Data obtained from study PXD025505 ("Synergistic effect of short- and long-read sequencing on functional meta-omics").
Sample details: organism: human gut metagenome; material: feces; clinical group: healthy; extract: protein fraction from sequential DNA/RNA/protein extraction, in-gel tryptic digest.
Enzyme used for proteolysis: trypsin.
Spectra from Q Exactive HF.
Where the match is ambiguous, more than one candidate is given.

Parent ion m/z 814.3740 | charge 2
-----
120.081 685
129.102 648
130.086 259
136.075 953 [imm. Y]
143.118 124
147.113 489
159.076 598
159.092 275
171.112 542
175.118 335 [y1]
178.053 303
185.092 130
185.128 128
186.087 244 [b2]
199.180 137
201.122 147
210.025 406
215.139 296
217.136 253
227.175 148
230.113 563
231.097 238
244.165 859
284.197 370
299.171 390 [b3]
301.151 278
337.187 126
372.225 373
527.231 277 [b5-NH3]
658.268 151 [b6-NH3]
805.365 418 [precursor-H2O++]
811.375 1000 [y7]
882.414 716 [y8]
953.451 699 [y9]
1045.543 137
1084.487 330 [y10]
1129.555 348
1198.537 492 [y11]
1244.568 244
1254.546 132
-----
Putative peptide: QGLMNMAAPSYASMR [highly likely]
Chemical formula: C67H110N20O21S3 | Calculated monoisotopic mass: 1626.7317 Da | Mass error: +1.1 ppm | Backbone bonds with an ion: 8 of 14 | Precursor neutral mass: 1626.733 Da